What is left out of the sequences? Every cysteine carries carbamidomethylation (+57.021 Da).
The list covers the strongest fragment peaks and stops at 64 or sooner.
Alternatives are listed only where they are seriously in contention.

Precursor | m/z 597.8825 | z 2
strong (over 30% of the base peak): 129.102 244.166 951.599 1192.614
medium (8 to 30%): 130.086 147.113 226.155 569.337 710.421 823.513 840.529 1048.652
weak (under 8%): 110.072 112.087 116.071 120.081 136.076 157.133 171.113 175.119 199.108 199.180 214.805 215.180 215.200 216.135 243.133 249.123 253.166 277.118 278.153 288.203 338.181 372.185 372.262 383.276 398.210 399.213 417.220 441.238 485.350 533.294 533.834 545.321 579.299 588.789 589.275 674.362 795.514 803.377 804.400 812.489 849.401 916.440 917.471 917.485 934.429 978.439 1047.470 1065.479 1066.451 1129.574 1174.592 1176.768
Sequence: LLRPTELKPK (prob. 99%)
Mods: none
Chemical formula: C55H99N15O14
Calculated mass: 1193.7496 Da
Share of listed intensity explained: 61%
Protein: inorganic diphosphatase (LOC100829807, I1IET3)
Position in protein: 48-57
Measured neutral mass: 1193.750 Da
Stretches of unproven order: L1-R3, P4-E6
Fragment matches:
immonium R-NH3: 112.087
y1-H2O: 129.102
y1-NH3: 130.086
y1: 147.113
int. PT-CO: 171.113
int. PT: 199.108
a2: 199.180
y2-H2O: 226.155
int. EL: 243.133
y2: 244.166
y3: 372.262
b3: 383.276
int. PTEL: 441.238
y4: 485.350
b6: 710.421
y7: 812.489
b8: 951.599
b9: 1048.652

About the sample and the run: Species of origin: Brachypodium distachyon. Sample conditions: material: leaf; health: healthy; extract: co-immunoprecipitation eluate, in-gel trypsin digest. Enzyme: trypsin. Acquisition instrument: Q Exactive HF. Fragment peaks have been charge-reduced to 1+ wherever their charge could be determined.